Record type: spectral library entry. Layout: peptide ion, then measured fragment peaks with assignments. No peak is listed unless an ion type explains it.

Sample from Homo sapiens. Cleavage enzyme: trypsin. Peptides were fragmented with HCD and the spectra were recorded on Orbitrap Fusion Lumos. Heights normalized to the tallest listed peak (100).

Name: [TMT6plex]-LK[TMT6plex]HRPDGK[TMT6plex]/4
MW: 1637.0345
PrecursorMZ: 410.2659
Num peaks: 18
110.071 29 immonium H
230.170 91 tag ion
315.260 8 a1
323.192 16 y4++
331.896 7 b4+++
343.254 12 b1
350.760 32 b2++
376.276 14 y1
392.732 10 y5-NH3++
402.589 53 b6+++
406.011 7 p-NH3++++
419.293 35 b3++
432.604 11 y7+++
433.298 100 y2
469.771 10 y6++
488.826 28 b4-NH3++
548.324 37 y3
645.377 62 y4
Estimated confidence: almost certain

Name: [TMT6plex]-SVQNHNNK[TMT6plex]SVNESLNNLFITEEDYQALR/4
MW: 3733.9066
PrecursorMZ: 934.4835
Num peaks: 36
120.081 16 immonium F
175.119 15 y1
229.093 8 int NN
230.170 15 tag ion
342.178 9 int VQN
398.219 11 b5++
455.245 11 b6++
544.328 11 b3
603.993 23 b12+++
633.002 27 b13+++
650.363 41 y5
658.372 16 b4
670.704 8 b14+++
671.034 18 b14+++ 13C
690.889 12 b8++
708.714 44 b15+++
734.413 8 b9++
746.727 73 b16+++
765.389 21 y6
775.428 12 b10-NH3++
783.942 11 b10++
784.429 30 b17+++
795.428 9 b5
840.959 10 b11++
894.429 36 y7
905.483 15 b12++
939.991 11 b13-H2O++
948.996 11 b13++
949.503 19 b13++ 13C
997.025 9 b14-NH3++
1023.477 34 y8
1062.554 13 b15++
1119.596 25 b16++
1124.521 100 y9
1237.606 48 y10
1384.670 43 y11
Estimated confidence: almost certain

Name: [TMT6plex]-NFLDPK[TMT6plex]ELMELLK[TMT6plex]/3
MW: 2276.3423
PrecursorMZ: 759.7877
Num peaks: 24
120.080 8 immonium F
230.170 27 tag ion
344.214 9 b1
376.276 15 y1
489.360 7 y2
491.281 8 b2
584.362 3 int PK[TMT6plex]E
587.360 4 b6++
602.442 6 y3
604.367 5 b3
651.877 8 b7++
708.417 6 b8++
719.393 64 b4
753.782 3 p-H2O+++
773.938 4 b9++
779.986 100 y9++
828.480 3 int PK[TMT6plex]ELM
837.505 3 y10++
838.461 13 b10++
862.525 4 y5
895.003 5 b11++
951.546 3 b12++
957.530 5 int PK[TMT6plex]ELME
975.604 5 y6
Estimated confidence: almost certain